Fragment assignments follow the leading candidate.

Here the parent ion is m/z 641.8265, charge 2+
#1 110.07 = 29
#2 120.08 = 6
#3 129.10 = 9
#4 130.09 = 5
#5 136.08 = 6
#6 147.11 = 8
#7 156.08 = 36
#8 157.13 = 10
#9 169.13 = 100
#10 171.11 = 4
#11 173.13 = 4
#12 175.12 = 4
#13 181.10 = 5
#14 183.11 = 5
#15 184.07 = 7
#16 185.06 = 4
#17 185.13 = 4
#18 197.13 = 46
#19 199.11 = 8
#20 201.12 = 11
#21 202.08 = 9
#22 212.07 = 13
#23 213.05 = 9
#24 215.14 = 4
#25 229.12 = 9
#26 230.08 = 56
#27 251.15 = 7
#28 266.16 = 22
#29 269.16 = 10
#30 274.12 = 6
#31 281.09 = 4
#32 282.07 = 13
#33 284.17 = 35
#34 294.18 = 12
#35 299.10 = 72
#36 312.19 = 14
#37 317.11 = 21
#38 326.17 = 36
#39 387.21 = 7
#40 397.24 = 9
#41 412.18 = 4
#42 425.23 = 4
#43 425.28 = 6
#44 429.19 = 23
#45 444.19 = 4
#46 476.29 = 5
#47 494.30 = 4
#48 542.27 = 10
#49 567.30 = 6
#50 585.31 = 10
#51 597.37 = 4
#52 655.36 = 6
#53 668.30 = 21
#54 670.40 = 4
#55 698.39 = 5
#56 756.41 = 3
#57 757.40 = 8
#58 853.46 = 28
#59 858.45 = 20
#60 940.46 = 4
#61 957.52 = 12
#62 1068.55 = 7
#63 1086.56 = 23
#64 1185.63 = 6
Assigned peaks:
y1 156.08
y2 269.16
y3 429.19
y4 542.27
y5 655.36
y6 756.41
y7 853.46
b2 230.08
b3 317.11
y2-H2O 251.15
b2-H2O 212.07
b2-NH3 213.05
b3-H2O 299.10
b4-H2O 412.18
a2 202.08
internal-LPT-H2O 294.18
internal-LPT 312.19
internal-LIC(cam) 387.21
internal-LPTL 425.28
internal-PTLIC(cam) 585.31
internal-PTLIC(cam)L 698.39
imm. H 110.07
Likeliest peptide: NDSLPTLIC(cam)LH
Certainty: 0.99
Not ruled out: -
Modified residues: carbamidomethylation on C9
Chemical formula: C55H91N15O18S
Monoisotopic mass: 1281.6387 Da
Precursor error: -0.2 ppm
Explained intensity: 43%
Bonds covered: 9 of 10
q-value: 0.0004
Observed mass: 1281.638 Da
Order taken from the database: N1-D2

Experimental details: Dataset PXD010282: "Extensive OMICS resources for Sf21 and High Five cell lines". Species in the dataset: Spodoptera frugiperda and Trichoplusia ni. Experimental condition: strain: Sf21; material: cells; extract: tryptic peptides, high pH reversed-phase prefractionated; method: MaxQuant Andromeda peak list, HCD FTMS. Cleaved with trypsin. Charge deconvolution was applied to those fragments whose charge was readable.